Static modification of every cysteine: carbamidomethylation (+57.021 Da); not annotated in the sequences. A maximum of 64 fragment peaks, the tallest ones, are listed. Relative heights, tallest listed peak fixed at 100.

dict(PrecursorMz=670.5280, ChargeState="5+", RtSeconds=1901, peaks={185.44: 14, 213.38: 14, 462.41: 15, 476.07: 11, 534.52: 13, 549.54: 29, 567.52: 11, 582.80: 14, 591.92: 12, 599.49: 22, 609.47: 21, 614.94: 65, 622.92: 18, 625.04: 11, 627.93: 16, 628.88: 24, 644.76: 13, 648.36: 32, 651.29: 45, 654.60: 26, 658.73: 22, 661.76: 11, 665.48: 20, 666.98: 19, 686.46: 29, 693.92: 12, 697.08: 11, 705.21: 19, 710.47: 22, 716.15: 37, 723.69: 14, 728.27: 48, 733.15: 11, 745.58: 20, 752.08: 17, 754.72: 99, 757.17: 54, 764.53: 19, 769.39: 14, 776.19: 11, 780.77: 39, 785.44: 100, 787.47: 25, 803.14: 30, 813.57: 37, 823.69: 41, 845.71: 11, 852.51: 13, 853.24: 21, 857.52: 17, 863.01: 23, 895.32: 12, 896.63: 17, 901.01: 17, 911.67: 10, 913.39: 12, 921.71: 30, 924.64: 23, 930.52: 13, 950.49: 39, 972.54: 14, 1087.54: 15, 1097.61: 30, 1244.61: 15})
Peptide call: VLLDHADELERTDPVSKDAFFYTSHESAR
Certainty: 0.99
Lower-ranked matches: none
Chemical formula: C147H222N40O50
Monoisotopic mass: 3347.6058 Da
Precursor mass error: -0.7 ppm
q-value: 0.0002
Neutral mass: 3347.604 Da
Stretches of unproven order: V1-L2, L3-A6, E8-T12, S16-K17, D18-A19, E26-R29
Assigned peaks:
213.38,b2
462.41,y4
549.54,y9++ or y14+++
599.49,y5
614.94,y16+++
622.92,y10++
666.98,precursor-H2O^5
686.46,y6
697.08,b12++
716.15,y12++
754.72,b13++
764.53,b7
787.47,y7
803.14,b14++
823.69,y14++
852.51,b15++
901.01,y23+++
921.71,y16++
950.49,y8
1097.61,y9
1244.61,y10

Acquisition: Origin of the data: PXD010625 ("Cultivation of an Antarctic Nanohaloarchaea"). Sample conditions: run type: fraction series; organism: Candidatus Nanohaloarchaeum antarcticus with Halorubrum lacusprofundi (enrichment co-culture); material: cells (whole cell protein extract); extract: SDS-PAGE gel slice, in-gel trypsin digest; fraction: gel slice 52-95 kDa. Digestion: trypsin. The mass spectrometer was Orbitrap Fusion Lumos. MS2 resolution: low (0.5 m/z tolerance).